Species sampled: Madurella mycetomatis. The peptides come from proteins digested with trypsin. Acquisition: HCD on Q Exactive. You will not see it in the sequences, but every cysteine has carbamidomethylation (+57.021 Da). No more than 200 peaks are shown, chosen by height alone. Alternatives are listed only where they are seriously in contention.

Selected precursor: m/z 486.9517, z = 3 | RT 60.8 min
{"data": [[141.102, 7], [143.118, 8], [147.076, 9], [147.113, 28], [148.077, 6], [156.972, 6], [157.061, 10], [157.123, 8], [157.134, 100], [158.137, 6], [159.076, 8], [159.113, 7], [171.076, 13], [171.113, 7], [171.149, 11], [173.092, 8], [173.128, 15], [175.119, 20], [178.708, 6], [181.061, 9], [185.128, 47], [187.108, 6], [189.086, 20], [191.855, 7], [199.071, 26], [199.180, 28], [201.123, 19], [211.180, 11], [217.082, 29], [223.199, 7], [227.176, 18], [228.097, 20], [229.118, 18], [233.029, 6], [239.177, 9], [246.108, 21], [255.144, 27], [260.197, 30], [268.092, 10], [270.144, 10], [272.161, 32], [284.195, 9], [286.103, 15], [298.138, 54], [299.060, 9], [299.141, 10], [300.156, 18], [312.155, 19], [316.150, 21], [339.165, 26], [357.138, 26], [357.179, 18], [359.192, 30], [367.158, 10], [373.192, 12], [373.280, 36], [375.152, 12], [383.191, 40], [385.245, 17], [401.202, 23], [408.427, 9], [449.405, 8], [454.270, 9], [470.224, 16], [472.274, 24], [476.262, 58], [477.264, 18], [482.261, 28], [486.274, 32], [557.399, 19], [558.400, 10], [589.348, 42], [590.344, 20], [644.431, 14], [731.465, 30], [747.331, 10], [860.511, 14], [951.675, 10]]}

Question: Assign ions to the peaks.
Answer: 147.113 y1 | 260.197 y2 | 373.280 y3 | 557.399 y5 | 644.431 y6 | 731.465 y7 | 860.511 y8 | 185.128 b2 | 300.156 b3 | 401.202 b4 | 383.191 b4-H2O | 482.261 b5-H2O | 157.134 a2 | 272.161 a3 | 228.097 internal-SSA-H2O | 246.108 internal-SSA | 298.138 internal-DTV-H2O | 316.150 internal-DTV | 359.192 internal-SSAI | 375.152 internal-ESSA | 385.245 internal-SAIL | 158.137 a2 M+1 | 299.141 internal-DTV-H2O M+1 | 558.400 y5 M+1

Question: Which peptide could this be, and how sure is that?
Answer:
1. AIDTVVESSAILIK | 0.99

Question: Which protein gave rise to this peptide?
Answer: ATP phosphoribosyltransferase (MMYC01_208156, A0A175W0H8), residues 217 to 230.

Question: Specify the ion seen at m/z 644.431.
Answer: m/z 644.431 represents y6, namely the last 6 residues (SAILIK), charge 1+.